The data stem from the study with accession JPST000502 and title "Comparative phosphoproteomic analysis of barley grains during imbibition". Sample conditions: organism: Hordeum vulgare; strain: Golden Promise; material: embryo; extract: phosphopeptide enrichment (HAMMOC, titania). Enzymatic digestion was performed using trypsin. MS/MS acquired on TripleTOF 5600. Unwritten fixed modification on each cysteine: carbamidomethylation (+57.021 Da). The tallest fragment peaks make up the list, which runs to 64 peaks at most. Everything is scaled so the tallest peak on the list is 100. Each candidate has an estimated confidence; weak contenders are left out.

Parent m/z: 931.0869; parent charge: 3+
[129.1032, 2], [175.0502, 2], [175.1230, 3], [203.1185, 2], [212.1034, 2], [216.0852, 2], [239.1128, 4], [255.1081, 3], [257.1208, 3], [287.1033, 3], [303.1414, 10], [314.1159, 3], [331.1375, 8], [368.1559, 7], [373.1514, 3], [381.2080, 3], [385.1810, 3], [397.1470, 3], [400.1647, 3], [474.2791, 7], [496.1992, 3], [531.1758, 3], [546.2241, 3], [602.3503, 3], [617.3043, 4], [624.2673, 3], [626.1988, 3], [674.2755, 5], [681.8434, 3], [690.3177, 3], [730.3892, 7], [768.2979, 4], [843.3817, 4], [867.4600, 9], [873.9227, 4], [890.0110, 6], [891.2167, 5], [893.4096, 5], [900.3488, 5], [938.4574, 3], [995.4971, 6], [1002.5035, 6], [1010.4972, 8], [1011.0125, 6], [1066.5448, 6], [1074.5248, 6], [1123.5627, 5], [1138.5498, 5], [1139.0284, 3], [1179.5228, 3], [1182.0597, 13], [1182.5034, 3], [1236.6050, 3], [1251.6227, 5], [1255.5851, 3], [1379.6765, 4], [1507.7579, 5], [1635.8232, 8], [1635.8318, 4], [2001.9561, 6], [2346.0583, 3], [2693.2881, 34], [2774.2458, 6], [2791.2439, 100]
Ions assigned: 331.1375 -> b3-98, 385.1810 -> internal QQQ, 474.2791 -> y3, 546.2241 -> b5-98, 602.3503 -> y4, 626.1988 -> b5-18, 674.2755 -> b6-98, 681.8434 -> y10-17^2+, 730.3892 -> y5, 867.4600 -> y6, 873.9227 -> y13-17^2+, 995.4971 -> y7, 1010.4972 -> y15^2+, 1074.5248 -> y16^2+, 1123.5627 -> y8, 1138.5498 -> y17^2+, 1182.0597 -> y18^2+, 1251.6227 -> y9, 1255.5851 -> y19^2+, 1379.6765 -> y10, 1507.7579 -> y11, 1635.8232 -> y12, 2346.0583 -> y18-17
What it could be:
1) NS(+79.97)FSQQQQQQQQQQQHQQWLR 0.99
PTMs: phosphorylation on S2
Elemental formula: C113H172N41O41P
Precursor mass error: +0.6 ppm
Intensity explained: 31%
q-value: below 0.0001
Measured neutral mass: 2790.239 Da
Stretches of unproven order: N1-S2, W19-R21